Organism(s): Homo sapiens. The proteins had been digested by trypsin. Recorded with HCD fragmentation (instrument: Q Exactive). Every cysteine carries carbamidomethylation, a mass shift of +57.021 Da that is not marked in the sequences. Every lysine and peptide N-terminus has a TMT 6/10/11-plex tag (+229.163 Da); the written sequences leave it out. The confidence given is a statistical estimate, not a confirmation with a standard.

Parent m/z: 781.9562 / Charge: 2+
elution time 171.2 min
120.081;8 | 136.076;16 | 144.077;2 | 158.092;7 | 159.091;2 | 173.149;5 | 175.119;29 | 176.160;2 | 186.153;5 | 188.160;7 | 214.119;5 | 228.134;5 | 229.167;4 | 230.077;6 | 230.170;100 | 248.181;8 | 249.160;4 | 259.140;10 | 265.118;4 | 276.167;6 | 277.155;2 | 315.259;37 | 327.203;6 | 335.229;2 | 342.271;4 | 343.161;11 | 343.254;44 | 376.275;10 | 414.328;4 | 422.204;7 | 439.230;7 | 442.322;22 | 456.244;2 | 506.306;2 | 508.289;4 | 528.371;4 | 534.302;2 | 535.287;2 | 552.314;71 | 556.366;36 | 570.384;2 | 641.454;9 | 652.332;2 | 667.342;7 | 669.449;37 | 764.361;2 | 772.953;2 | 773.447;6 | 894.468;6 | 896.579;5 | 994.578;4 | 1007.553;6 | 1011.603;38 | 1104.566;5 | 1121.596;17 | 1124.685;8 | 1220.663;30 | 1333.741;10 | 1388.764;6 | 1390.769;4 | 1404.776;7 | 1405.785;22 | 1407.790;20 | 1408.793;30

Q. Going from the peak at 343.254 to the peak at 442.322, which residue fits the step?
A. It works out to 99.068, which fits valine (V) (residue mass 99.068).

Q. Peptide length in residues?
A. Peptide length = 11 residues.

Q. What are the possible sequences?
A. IVNLLNDLYTR
ID confidence: 0.99
Other possibilities: none

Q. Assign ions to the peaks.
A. imm. Y = 136.076, y1-NH3 = 158.092, y1 = 175.119, VN internal = 214.119, NL internal = 228.134, ND internal = 230.077, intact tag = 230.170, LY-CO internal = 249.160, y2-NH3 = 259.140, YT internal = 265.118, y2 = 276.167, LY internal = 277.155, a1 = 315.259, VNL internal = 327.203, LND internal = 343.161, b1 = 343.254, a2 = 414.328, y3-NH3 = 422.204, y3 = 439.230, b2 = 442.322, LLND internal = 456.244, a3 = 528.371, y4-H2O = 534.302, y4-NH3 = 535.287, y4 = 552.314, b3 = 556.366, a4 = 641.454, y5 = 667.342, b4 = 669.449, y6-NH3 = 764.361, precursor-H2O^2 = 772.953, precursor-NH3^2 = 773.447, y7 = 894.468, b6 = 896.579, b7-NH3 = 994.578, y8 = 1007.553, b7 = 1011.603, y9-NH3 = 1104.566, y9 = 1121.596, b8 = 1124.685, y10 = 1220.663

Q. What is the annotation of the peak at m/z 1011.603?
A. m/z: 1011.603 | Ion: b7 | Description: the first 7 residues (IVNLLND), charge 1+

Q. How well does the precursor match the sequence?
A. The computed m/z is 781.9588; the error is therefore -3.3 ppm.